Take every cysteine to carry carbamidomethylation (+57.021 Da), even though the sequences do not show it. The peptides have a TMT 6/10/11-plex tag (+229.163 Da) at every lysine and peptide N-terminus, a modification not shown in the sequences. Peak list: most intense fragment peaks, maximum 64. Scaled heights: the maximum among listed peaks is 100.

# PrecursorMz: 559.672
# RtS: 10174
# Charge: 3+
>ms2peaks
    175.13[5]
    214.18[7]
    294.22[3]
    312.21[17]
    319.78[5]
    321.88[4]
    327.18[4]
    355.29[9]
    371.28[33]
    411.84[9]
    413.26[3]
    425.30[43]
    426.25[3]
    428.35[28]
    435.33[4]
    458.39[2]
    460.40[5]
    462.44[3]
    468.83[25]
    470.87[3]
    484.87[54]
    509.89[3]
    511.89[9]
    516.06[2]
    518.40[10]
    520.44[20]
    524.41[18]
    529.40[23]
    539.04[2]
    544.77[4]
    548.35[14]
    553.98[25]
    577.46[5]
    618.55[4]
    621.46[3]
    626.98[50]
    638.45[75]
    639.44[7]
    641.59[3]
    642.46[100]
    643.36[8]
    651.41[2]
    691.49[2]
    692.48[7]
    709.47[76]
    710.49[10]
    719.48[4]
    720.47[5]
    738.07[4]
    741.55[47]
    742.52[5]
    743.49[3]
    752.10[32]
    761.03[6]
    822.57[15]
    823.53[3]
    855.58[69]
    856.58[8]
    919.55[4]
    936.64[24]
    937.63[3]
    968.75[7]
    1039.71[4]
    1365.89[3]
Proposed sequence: DIALVNLANVLHR
Probability: 99%
Chemical formula: C72[13C]4H130N21[15N]O20
Share of listed intensity explained: 90%
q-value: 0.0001
Precursor neutral mass: 1675.994 Da
Order taken from the database: D1-I2
Peak annotations: [(175.13, "y1"), (312.21, "y2"), (425.30, "y3"), (524.41, "y4"), (638.45, "y5"), (319.78, "y5++"), (709.47, "y6"), (355.29, "y6++"), (822.57, "y7"), (411.84, "y7++"), (936.64, "y8"), (468.83, "y8++"), (518.40, "y9++"), (458.39, "b2"), (529.40, "b3"), (642.46, "b4"), (741.55, "b5"), (371.28, "b5++"), (855.58, "b6"), (428.35, "b6++"), (968.75, "b7"), (484.87, "b7++"), (1039.71, "b8"), (520.44, "b8++"), (577.46, "b9++"), (626.98, "b10++"), (1365.89, "b11"), (752.10, "b12++"), (294.22, "y2-H2O"), (621.46, "y5-NH3"), (692.48, "y6-NH3"), (919.55, "y8-NH3"), (553.98, "parent-H2O+++"), (426.25, "y3 isotope"), (639.44, "y5 isotope"), (643.36, "b4 isotope"), (710.49, "y6 isotope"), (742.52, "b5 isotope"), (823.53, "y7 isotope"), (856.58, "b6 isotope"), (937.63, "y8 isotope")]

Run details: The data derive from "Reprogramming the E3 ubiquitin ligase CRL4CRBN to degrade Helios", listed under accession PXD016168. Organism: Homo sapiens. Recorded for this sample: run type: fraction series; strain: Jurkat; material: cells; health: T-cell acute lymphoblastic leukemia cell line; time: 4 hours; tmt channels: vehicle (DMSO) x3, ALV1 1 µM, ALV2 1 µM; fraction: 17. Proteolysis: trypsin. Data were collected with CID fragmentation on Orbitrap Fusion Lumos. Fragment m/z values are accurate only to about 0.5.